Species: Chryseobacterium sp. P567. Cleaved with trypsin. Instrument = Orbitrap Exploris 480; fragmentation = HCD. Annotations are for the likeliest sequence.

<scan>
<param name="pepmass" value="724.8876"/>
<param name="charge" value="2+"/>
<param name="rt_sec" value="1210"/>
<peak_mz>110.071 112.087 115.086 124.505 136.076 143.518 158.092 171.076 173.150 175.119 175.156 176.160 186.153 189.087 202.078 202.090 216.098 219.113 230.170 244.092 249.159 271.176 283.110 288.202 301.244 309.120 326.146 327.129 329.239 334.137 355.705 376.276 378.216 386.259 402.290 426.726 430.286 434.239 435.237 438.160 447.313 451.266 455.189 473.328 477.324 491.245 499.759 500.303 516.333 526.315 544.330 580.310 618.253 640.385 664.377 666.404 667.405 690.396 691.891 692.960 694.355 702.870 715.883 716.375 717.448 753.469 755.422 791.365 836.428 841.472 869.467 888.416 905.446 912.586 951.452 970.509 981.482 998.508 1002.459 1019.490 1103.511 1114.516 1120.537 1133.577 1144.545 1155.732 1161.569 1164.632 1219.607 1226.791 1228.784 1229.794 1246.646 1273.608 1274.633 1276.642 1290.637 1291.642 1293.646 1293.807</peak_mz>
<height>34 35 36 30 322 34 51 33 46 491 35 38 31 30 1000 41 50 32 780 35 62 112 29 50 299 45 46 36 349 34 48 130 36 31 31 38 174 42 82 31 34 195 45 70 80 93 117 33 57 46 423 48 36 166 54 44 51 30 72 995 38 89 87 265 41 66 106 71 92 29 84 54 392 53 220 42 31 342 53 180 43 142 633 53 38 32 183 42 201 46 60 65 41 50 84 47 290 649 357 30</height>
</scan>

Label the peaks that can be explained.
Imm-R-NH3 (112.087); Imm-Y (136.076); y(1)-NH3 (158.092); y(1) (175.119); internal TN (216.098); tag ion (230.170); internal NE (244.092); y(2)-NH3 (271.176); y(2) (288.202); a(1) (301.244); internal NPN (326.146); b(1) (329.239); a(2) (402.290); b(2) (430.286); y(3)-NH3 (434.239); y(3) (451.266); internal PNNE (455.189); a(3) (516.333); b(3)-H2O (526.315); b(3) (544.330); y(4) (580.310); internal PNNEY (618.253); y(5) (694.355); precursor-H2O^2 (715.883); precursor-NH3^2 (716.375); b(5) (755.422); y(6)-NH3 (791.365); a(6) (841.472); b(6) (869.467); y(7)-NH3 (888.416); y(7) (905.446); a(7) (970.509); b(7)-NH3 (981.482); b(7) (998.508); y(8)-NH3 (1002.459); y(8) (1019.490); y(9)-NH3 (1103.511); y(9) (1120.537); a(8) (1133.577); b(8)-NH3 (1144.545); b(8) (1161.569)

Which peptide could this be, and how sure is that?
[+229.1629]-VTNPNNEYIR
Probability correct: 0.99

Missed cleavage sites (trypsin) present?
No missed sites.

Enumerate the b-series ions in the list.
b1, b2, b3, b5, b6, b7 and b8.

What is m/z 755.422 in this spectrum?
m/z 755.422: b(5), the first 5 residues (VTNPN), charge 1+.

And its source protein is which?
Efflux RND transporter periplasmic adaptor subunit (EU348_05145, A0A411DJS4, Chryseobacterium indologenes), residues 300 to 309.